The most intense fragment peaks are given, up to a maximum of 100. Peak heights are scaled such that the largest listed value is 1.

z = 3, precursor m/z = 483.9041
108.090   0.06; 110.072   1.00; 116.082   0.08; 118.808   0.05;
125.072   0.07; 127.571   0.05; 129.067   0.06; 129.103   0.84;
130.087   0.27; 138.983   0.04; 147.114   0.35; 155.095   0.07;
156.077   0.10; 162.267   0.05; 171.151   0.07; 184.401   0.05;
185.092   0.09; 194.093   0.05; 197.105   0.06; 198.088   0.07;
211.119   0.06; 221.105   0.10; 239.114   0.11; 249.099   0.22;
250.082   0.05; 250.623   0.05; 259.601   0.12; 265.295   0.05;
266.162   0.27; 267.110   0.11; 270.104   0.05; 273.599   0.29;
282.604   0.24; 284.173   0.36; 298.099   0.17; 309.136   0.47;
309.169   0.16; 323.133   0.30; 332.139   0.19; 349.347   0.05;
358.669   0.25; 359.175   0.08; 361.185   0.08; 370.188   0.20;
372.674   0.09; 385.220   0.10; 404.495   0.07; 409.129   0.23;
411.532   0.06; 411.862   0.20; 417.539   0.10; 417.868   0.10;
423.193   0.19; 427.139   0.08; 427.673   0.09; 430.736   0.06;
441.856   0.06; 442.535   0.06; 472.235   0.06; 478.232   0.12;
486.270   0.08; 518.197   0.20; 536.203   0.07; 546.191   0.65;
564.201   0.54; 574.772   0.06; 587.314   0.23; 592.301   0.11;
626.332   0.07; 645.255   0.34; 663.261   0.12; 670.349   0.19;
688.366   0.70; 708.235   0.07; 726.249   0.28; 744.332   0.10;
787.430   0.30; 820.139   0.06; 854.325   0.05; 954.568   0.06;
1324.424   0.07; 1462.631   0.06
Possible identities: {"EHC[+57.0215]HVVTTTTHK": "confident"}
Elemental formula: C60H96N20O20S; Calculated mass: 1448.6830 Da; Precursor error: +5.1 ppm; Explained intensity: 65%; Taxon: Homo sapiens; Order not fixed by the main ion series: E1-H2
Peaks accounted for:
110.072 immonium H
129.103 y1-H2O
130.087 y1-NH3
147.114 y1
239.114 a2
249.099 b2-H2O
266.162 y2-H2O
267.110 b2
270.104 int. HC[+57.0215]-CO
273.599 b4-H2O 2+
282.604 b4 2+
284.173 y2
298.099 int. HC[+57.0215]
323.133 b5-H2O 2+
332.139 b5 2+
385.220 y3
409.129 b3-H2O
423.193 b7-H2O 2+
427.139 b3
478.232 precursor-NH3 3+
486.270 y4
536.203 a4
546.191 b4-H2O
564.201 b4
587.314 y5
592.301 y10 2+
645.255 b5-H2O
670.349 y6-H2O
688.366 y6
744.332 b6-H2O
787.430 y7

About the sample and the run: The sample originates from Homo sapiens. Recorded for this sample: method: Q Exactive, LC-MS/MS. Fragmentation was done with HCD.